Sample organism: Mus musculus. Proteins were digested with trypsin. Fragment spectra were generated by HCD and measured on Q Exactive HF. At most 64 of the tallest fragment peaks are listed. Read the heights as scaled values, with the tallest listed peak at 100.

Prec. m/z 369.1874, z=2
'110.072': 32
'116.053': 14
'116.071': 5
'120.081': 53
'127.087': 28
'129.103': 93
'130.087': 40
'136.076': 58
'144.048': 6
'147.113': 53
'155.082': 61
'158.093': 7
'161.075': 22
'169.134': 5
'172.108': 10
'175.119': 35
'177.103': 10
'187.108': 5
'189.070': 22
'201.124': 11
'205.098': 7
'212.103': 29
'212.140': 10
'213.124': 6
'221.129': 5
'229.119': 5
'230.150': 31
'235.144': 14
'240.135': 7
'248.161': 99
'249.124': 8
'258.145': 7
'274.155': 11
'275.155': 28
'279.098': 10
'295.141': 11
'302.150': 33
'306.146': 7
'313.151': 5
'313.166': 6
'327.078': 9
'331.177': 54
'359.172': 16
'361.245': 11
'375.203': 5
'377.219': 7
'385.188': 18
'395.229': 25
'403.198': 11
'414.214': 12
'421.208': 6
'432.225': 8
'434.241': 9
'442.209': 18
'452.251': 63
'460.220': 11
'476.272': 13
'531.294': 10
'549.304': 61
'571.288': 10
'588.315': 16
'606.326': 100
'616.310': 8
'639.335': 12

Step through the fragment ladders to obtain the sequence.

With a charge of 2+, the precursor at m/z 369.1874 amounts to 736.360 Da as a neutral molecule.

y ions read from the C-terminal end; the starting point is water plus a proton (19.018):
y1 147.113: +128.095 = K
y2 248.161: +101.048 = T
y3 395.229: +147.068 = F
y4 452.251: +57.022 = G
y5 549.304: +97.053 = P
y6 606.326: +57.022 = G
Last y -> MH+ (whole peptide): 131.04 = M

The match is MGPGFTK (calculated mass 736.358 Da).

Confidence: 0.99
Annotation: 120.081 (immonium F); 127.087 (GP-CO internal); 129.103 (y1-H2O); 130.087 (y1-NH3); 147.113 (y1); 155.082 (GP internal); 161.075 (a2); 177.103 (GF-CO internal); 189.070 (b2); 205.098 (GF internal); 212.103 (GPG internal); 221.129 (FT-CO internal); 230.150 (y2-H2O); 248.161 (y2); 249.124 (FT internal); 275.155 (y5^2+); 302.150 (PGF internal); 306.146 (GFT internal); 359.172 (GPGF internal); 377.219 (y3-H2O); 395.229 (y3); 403.198 (PGFT internal); 434.241 (y4-H2O); 452.251 (y4); 531.294 (y5-H2O); 549.304 (y5); 588.315 (y6-H2O); 606.326 (y6)